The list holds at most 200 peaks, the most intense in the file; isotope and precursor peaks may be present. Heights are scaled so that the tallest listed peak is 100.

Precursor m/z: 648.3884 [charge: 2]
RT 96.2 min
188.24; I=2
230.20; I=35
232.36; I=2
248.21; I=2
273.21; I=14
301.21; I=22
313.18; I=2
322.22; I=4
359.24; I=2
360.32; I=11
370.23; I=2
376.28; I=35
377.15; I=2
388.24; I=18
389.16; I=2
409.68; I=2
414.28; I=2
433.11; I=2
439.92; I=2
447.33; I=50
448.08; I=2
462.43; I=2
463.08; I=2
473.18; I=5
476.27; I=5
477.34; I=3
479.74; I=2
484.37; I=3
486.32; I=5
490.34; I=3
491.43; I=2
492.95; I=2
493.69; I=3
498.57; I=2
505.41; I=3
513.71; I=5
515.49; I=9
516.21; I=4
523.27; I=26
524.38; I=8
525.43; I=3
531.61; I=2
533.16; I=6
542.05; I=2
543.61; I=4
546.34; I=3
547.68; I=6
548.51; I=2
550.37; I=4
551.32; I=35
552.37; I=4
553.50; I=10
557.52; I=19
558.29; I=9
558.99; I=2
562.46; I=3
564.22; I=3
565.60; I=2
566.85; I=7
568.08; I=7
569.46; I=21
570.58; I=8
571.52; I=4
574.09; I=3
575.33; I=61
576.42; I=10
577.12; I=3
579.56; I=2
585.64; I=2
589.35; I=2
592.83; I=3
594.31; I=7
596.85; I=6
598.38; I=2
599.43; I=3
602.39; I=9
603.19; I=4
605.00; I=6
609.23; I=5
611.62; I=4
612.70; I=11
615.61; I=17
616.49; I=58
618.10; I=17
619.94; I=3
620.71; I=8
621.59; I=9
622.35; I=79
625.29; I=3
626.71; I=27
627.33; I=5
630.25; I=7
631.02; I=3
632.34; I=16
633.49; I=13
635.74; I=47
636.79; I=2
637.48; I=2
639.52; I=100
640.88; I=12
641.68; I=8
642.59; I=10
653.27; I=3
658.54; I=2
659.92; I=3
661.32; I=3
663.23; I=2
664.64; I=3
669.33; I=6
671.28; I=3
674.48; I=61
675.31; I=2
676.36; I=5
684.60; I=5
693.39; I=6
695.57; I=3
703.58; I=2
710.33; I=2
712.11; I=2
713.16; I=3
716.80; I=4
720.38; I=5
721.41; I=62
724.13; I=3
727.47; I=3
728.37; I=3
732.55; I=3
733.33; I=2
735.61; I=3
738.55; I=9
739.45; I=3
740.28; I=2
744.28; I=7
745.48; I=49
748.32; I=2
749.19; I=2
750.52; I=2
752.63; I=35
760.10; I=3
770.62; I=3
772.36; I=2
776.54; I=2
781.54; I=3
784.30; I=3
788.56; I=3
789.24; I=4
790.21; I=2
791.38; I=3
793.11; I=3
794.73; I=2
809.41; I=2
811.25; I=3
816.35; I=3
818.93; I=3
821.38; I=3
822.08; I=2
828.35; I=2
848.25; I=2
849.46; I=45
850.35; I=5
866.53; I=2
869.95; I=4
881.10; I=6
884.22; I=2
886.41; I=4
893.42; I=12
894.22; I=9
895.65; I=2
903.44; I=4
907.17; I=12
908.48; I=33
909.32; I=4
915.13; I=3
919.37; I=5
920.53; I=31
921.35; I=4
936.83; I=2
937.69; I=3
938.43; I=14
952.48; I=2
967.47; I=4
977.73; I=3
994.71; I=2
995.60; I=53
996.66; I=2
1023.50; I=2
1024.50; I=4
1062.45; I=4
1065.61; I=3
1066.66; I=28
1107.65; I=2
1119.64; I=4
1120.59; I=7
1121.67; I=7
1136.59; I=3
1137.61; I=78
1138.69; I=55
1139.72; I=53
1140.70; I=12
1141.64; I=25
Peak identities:
y1: 376.28
y2: 447.33
y3: 575.33
y4: 674.48
y5: 745.48
y6: 908.48
y7: 995.60
b1: 301.21
b2: 388.24
b3: 551.32
b4: 622.35
b5: 721.41
b6: 849.46
b7: 920.53
b7-17: 903.44
a1: 273.21
a2: 360.32
a3: 523.27
prec-18^2+: 639.52
y1 isotope: 377.15
b2 isotope: 389.16
b3 isotope: 552.37
y3 isotope: 576.42
y4 isotope: 675.31
b6 isotope: 850.35
y6 isotope: 909.32
b7 isotope: 921.35
y7 isotope: 996.66
Peptide call: [TMT6plex]-ASYAVQAK[TMT6plex]
P(correct): 99%
Other contenders: none found
Molecular formula: C53[13C]8H100N12[15N]2O16
Theoretical neutral mass: 1294.7651 Da
Bond coverage: 7 of 7

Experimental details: Taxon: Rattus norvegicus. Experimental condition: strain: Han Wistar (RjHan:WI); time: 12 weeks on diet; diet: CDAA and CSAA animals mixed in one TMT plex. Protease used: trypsin. Acquisition details: instrument Orbitrap Fusion Lumos, fragmentation CID. Fragment masses are of low resolution, good to about 0.5 m/z.